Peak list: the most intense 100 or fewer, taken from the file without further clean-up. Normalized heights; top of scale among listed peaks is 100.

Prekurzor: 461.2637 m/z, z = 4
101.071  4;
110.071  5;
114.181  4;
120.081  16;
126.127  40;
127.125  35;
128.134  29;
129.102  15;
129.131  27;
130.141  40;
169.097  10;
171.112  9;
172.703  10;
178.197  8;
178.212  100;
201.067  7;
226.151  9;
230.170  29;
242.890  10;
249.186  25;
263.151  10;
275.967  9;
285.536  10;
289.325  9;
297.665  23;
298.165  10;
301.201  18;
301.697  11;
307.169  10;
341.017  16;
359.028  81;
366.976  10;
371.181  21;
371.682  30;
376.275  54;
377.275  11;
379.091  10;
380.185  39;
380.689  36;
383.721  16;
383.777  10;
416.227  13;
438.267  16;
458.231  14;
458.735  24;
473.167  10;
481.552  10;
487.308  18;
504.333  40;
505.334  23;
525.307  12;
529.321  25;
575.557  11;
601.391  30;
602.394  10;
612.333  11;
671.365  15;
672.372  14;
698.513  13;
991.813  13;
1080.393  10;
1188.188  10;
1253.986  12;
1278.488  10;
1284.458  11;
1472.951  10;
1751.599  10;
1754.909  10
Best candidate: [TMT6plex]-AHSSM[Oxidation]VGVNLPQK[TMT6plex]
Posterior probability: 99%
Mods: a TMT 6/10/11-plex tag on the N-terminus, oxidation on M5 and a TMT 6/10/11-plex tag on K13; Monoisotopic mass: 1841.0235 Da; Error: +1.2 ppm; Intensity explained: 47%; Bonds covered: 9 of 12; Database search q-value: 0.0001; Protein match: Phosphoglycerate kinase 1 (Pgk1, P09411); Neutral mass: 1841.026 Da; Residues the ladder does not order: V6-G7, V8-L10
Peak assignments: y1 = 376.28 | y2 = 504.33 | y3 = 601.39 | b1 = 301.20 | b2 = 438.27 | b3 = 525.31 | b3^2 = 263.15 | b4 = 612.33 | b5^2 = 380.19 | b7^2 = 458.23 | y2-NH3 = 487.31 | b4-H2O^2 = 297.67 | b5-H2O^2 = 371.18 | imm Q = 101.07 | imm H = 110.07 | cleaved tag = 230.17 | reporter = 126.13 | reporter = 127.13 | reporter = 128.13 | reporter = 129.13 | reporter = 130.14 | b4-H2O^2+i = 298.17 | y1+i = 377.28 | b5^2+i = 380.69 | y2+i = 505.33 | y3+i = 602.39

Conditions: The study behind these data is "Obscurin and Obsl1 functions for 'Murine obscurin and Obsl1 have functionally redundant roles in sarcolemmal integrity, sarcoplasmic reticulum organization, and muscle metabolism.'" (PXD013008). Organism(s): Mus musculus. Conditions of this sample: run type: fraction series; material: tibialis anterior muscle. Proteins were cut into peptides with trypsin. The peptide ions were fragmented by HCD; the mass spectrometer was LTQ Orbitrap Elite.